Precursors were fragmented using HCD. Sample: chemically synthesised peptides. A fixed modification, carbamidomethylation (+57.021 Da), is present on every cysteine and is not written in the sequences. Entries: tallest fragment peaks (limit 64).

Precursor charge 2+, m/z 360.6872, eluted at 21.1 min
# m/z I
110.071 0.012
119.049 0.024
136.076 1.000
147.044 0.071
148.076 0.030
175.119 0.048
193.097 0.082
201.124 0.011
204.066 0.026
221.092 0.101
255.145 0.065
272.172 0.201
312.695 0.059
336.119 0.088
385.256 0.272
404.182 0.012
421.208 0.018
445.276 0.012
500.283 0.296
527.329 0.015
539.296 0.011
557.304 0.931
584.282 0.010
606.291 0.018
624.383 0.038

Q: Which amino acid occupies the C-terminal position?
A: Arginine, symbol R.

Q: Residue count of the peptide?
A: The peptide has 6 residues.

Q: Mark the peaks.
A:
| m/z | ion |
|---|---|
| 136.076 | imm(Y) |
| 557.304 | y5 |
| 500.283 | y4 |
| 385.256 | y3 |
| 272.172 | y2 |
| 221.092 | b2 |
| 336.119 | b3 |
| 193.097 | a2 |
| 255.145 | y2-NH3 |
| 175.119 | y1 |
| 539.296 | y5-H2O |

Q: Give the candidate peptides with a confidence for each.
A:
#1 YGDIPR (prob. 99%)

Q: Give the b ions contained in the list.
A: b2 and b3.

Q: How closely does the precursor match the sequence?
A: Error -0.5 ppm vs. calculated m/z 360.6874.

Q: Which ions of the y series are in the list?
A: y1, y2, y3, y4 and y5.